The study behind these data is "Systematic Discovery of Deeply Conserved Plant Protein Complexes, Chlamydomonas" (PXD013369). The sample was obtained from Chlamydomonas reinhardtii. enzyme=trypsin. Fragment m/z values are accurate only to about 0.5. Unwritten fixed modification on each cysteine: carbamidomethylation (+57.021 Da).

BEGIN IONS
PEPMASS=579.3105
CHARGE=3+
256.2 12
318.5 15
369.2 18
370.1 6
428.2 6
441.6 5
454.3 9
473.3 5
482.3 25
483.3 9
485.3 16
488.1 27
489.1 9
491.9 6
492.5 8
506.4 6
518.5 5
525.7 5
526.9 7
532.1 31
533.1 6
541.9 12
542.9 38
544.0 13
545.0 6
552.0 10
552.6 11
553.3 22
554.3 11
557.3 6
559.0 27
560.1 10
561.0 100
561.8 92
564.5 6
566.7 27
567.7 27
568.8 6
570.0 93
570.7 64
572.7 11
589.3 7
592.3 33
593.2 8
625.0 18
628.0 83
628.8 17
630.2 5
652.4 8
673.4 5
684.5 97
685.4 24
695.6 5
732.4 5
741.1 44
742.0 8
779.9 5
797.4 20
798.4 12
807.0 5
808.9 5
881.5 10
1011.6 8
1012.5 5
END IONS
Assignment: AALLLAVDAHMAAPESR
Posterior probability: 99%
Calculated monoisotopic mass: 1734.9087 Da
Precursor mass error: +0.6 ppm
Explained intensity: 41%
From protein: Uncharacterized protein (CHLRE_16g650700v5, A0A2K3CST5)
Location: 145-161
Species: Chlamydomonas reinhardtii
Neutral mass: 1734.910 Da
Matched peaks: 684.5 is y13^2; 628.0 is y12^2; 741.1 is y14^2; 542.9 is y10^2; 592.3 is y11^2; 532.1 is y15^3; 488.1 is y4 or b10^2; 482.3 is b5; 553.3 is b6; 797.4 is y15^2; 625.0 is b13^2; 369.2 is b4; 485.3 is y9^2; 256.2 is b3; 483.3 is b5+i; 652.4 is b7; 589.3 is b12^2; 370.1 is b4+i; 673.4 is b14^2; 630.2 is y6